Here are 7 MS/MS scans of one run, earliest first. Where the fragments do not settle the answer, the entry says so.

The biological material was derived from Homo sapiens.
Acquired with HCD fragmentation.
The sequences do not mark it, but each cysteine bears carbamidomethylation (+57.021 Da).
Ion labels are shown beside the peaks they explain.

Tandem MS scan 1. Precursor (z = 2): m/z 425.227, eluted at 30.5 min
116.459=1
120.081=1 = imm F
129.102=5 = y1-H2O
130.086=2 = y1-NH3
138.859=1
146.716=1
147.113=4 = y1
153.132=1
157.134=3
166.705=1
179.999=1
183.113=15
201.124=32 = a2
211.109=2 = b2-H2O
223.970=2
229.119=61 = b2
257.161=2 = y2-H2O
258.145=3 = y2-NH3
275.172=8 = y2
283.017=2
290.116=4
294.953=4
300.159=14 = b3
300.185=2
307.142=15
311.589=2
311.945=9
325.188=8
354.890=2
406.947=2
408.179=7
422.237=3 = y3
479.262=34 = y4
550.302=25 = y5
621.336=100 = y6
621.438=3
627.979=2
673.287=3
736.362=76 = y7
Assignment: LDAAGFQK - 99%
Share of listed intensity explained: 80%
Observed mass: 848.439 Da
Order not shown by the fragments: none

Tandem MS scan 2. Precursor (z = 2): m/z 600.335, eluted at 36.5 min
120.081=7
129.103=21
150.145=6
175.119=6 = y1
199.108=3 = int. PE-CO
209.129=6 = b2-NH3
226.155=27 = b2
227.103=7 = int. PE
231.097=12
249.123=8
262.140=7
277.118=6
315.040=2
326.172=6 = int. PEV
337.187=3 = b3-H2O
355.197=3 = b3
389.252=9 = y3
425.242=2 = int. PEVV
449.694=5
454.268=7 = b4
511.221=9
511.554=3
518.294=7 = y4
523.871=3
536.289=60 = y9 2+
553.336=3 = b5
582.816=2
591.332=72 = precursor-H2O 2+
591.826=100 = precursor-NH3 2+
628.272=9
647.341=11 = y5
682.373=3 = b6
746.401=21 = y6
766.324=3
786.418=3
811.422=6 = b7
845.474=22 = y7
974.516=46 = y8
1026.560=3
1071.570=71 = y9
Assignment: KPEVVEELTR - 99%
Share of listed intensity explained: 82%
Observed mass: 1198.655 Da
Order not shown by the fragments: L8-T9

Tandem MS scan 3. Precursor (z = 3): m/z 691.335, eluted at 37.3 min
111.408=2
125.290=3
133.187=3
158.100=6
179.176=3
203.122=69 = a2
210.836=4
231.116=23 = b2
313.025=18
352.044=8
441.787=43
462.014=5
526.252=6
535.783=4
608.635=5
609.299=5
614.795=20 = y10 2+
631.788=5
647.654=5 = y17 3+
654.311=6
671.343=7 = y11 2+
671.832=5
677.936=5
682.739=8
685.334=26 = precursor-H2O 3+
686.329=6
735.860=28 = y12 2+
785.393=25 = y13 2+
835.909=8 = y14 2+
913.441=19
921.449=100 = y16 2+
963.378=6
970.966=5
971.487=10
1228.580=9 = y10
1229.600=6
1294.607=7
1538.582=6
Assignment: MVGNTVELPEEENTPEKR - 90%
Share of listed intensity explained: 61%
Observed mass: 2070.983 Da
Order not shown by the fragments: G3-N4, P9-R18

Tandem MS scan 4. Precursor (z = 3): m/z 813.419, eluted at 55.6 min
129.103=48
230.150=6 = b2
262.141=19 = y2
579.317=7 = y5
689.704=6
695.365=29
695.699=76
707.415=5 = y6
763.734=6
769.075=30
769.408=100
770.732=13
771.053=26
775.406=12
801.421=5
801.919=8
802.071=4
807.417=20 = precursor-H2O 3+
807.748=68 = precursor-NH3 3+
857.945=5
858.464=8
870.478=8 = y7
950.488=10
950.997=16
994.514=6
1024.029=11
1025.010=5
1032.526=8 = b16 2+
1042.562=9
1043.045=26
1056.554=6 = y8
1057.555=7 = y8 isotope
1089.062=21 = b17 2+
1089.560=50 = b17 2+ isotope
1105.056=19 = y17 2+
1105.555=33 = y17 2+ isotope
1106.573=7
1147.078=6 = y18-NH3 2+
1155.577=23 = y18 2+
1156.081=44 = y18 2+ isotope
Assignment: KTYFTEKEVQQWYKGFIKD - 90%
Share of listed intensity explained: 43%
Observed mass: 2437.235 Da
Order not shown by the fragments: Y3-Q11, G15-F16, K18-D19

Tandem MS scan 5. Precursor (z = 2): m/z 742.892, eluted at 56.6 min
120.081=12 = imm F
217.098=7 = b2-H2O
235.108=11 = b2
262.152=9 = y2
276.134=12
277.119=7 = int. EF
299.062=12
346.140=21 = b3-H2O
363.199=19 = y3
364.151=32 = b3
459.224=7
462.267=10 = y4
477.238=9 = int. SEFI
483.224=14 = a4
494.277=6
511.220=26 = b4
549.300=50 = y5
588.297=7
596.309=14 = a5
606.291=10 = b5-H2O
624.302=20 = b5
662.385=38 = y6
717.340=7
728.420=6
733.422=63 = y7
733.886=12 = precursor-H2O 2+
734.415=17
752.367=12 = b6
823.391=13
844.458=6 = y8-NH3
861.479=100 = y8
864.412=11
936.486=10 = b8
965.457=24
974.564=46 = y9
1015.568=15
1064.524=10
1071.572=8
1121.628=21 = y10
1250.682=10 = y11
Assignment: FSEFIQALSVTSR - 99%
Share of listed intensity explained: 79%
Observed mass: 1483.769 Da
Order not shown by the fragments: F1-S2, S12-R13

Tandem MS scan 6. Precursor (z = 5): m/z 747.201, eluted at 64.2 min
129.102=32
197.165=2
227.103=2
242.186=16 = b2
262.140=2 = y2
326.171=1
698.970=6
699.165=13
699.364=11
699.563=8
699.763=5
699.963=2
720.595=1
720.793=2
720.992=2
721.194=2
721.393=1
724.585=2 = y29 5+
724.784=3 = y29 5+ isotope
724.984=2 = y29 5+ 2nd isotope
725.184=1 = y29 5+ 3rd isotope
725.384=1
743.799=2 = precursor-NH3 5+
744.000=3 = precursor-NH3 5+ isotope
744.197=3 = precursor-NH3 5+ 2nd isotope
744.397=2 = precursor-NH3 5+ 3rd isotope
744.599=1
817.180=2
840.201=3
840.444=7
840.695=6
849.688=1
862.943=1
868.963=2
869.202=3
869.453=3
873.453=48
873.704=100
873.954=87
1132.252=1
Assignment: LKPEVVEELTRKTYFTEKEVQQWYKGFIKD - 60%
Observed mass: 3730.969 Da

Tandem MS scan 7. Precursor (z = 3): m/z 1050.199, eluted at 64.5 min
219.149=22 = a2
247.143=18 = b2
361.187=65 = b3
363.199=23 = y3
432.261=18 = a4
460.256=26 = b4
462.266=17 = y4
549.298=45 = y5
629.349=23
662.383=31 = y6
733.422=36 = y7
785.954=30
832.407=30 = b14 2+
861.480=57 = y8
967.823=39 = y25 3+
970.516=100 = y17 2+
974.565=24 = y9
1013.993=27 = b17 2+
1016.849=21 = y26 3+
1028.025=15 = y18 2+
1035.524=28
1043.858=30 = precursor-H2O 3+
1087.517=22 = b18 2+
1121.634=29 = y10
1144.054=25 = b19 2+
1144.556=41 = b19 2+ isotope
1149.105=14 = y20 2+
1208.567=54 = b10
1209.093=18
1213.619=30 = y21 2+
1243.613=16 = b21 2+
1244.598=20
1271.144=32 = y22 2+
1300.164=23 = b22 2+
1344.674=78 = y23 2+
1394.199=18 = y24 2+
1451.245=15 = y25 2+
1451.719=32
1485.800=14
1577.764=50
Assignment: VFNVFDENKDGRIEFSEFIQALSVTSR isolated at M+1 - 90%
Share of listed intensity explained: 83%
Observed mass: 3147.575 Da (M+1 peak)
Order not shown by the fragments: N8-K9, G11-E14, F15-E17, T25-R27